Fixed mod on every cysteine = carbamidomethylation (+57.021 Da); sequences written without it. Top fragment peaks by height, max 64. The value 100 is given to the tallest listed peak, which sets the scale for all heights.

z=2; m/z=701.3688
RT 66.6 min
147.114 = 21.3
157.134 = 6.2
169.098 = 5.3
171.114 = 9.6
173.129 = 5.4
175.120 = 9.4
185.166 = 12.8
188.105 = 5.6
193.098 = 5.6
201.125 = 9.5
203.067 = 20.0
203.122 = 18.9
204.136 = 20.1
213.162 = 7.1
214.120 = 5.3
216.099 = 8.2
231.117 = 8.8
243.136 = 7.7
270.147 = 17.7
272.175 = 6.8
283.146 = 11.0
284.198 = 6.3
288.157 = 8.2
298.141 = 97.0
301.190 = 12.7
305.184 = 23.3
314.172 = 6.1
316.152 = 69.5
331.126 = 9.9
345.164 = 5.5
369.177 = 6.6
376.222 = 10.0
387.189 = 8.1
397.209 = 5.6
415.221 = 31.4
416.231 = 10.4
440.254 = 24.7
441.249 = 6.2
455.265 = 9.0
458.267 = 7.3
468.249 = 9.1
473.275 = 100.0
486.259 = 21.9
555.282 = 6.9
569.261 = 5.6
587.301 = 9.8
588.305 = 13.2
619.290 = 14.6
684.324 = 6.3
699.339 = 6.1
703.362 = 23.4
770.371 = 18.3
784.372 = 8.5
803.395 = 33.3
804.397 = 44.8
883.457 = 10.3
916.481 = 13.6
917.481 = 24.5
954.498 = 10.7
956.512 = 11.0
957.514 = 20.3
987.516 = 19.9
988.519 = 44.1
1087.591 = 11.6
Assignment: not identified
Measured neutral mass: 1400.723 Da

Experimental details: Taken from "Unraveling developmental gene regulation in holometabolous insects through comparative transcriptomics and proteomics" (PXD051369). This sample is of Bombyx mori origin. The proteins were cleaved with trypsin. Instrument = Orbitrap Exploris 480; fragmentation = HCD.